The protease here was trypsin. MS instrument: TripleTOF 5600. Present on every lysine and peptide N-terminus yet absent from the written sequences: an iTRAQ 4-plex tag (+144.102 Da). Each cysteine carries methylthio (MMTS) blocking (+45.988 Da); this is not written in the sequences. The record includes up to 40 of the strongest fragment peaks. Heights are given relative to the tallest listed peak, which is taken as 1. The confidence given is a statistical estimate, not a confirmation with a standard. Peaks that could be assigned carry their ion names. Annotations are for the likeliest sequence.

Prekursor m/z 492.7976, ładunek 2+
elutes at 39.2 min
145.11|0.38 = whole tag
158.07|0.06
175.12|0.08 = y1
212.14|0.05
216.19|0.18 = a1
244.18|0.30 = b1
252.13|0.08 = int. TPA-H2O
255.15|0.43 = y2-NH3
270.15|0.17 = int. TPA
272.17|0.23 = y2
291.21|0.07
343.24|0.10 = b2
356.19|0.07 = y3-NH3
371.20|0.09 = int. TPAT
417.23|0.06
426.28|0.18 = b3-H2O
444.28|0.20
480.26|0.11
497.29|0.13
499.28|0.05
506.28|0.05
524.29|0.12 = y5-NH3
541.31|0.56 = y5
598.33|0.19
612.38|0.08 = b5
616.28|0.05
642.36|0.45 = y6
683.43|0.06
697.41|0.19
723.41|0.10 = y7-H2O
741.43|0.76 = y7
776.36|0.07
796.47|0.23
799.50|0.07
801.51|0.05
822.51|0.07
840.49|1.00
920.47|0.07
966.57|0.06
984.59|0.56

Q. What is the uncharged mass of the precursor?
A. First m/z − 1.00728, then × 2: 983.581 Da.

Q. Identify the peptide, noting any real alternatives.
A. VVTPATPR
Confidence in the match: near certain
Alternatives: n/a

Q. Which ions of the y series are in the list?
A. y1, y2, y5, y6 and y7.

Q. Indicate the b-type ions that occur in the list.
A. b1, b2 and b5.